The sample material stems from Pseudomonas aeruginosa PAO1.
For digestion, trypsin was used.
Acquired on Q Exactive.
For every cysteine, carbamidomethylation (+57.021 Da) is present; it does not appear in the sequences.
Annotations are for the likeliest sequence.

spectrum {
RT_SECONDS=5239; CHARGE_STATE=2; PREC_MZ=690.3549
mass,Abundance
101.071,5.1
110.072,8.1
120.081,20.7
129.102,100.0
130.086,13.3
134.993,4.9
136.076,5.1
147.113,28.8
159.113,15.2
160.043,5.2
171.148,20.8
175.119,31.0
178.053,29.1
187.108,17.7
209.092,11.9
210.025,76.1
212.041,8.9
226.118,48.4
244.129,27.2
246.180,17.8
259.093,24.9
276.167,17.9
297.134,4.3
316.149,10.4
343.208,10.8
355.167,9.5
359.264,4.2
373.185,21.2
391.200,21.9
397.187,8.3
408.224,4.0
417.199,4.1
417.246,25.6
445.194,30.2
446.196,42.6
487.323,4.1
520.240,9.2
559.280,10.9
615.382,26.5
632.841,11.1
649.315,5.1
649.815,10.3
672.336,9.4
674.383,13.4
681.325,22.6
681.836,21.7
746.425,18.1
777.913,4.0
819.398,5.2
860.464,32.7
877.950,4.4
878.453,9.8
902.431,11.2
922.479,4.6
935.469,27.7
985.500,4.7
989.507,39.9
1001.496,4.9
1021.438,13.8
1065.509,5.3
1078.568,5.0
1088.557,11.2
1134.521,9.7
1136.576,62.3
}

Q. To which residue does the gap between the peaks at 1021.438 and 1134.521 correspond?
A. Gap: 113.083 | Match: leucine or isoleucine (L/I) | Residue mass: 113.084

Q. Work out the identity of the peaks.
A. y1 +K = 147.113, y2 +V = 246.180, y3 +L = 359.264, y4 +Q = 487.323, y6 +GA = 615.382, y7 +M = 746.425, y8 +N = 860.464, y9 +E = 989.507, y10 +F = 1136.576, y11^2 +K = 632.841, b2 +DK = 244.129, b3 +F = 391.200, b4 +E = 520.240, b9 = 1021.438, b10 +L = 1134.521, y1-H2O = 129.102, y1-NH3 = 130.086, b2-H2O = 226.118, b3-H2O = 373.185, precursor-NH3^2 = 681.836, immonium Q = 101.071, immonium F = 120.081

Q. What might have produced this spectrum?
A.
* DKFENMGAQLVK (prob. 99%)

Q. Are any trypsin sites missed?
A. Yes; the enzyme missed 1, after K2.

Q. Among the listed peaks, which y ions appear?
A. y1, y2, y3, y4, y6, y7, y8, y9, y10 and y11.

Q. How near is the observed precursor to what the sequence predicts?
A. Theoretical m/z 690.3530; mass error +2.7 ppm.